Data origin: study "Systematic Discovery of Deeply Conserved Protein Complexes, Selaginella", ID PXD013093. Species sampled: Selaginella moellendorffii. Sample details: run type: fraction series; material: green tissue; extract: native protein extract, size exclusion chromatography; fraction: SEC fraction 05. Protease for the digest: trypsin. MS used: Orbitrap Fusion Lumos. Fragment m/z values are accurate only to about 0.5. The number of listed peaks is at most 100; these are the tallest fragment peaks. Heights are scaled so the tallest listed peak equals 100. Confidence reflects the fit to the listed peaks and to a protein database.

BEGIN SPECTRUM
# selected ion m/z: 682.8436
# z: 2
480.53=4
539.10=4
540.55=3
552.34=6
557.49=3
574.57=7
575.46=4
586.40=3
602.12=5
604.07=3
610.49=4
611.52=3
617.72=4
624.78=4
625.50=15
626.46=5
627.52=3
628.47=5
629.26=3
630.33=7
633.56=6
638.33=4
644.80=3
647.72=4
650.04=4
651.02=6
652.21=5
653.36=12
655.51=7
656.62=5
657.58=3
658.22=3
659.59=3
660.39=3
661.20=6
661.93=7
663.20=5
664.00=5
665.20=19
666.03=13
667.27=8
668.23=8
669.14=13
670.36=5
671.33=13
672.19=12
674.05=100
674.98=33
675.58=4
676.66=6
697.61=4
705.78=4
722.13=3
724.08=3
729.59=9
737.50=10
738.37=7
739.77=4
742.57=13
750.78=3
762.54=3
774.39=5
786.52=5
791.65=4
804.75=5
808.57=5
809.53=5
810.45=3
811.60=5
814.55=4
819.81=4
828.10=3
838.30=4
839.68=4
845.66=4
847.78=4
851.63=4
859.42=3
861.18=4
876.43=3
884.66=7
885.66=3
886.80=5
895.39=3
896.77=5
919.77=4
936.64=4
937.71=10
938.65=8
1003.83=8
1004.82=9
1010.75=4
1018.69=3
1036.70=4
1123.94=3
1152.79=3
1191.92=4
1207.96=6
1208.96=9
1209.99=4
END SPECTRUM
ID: VNTIEAYGDINR (0.90)
Formula: C58H93N17O21; Matched intensity: 22%; Backbone bonds with an ion: 4 of 11; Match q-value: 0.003; Residues the ladder does not order: V1-I4, G8-R12
Fragment annotation:
540.55 → b5-NH3
574.57 → y5
575.46 → y5 M+1
610.49 → b6-H2O
628.47 → b6
674.05 → p-H2O++
737.50 → y6
808.57 → y7
937.71 → y8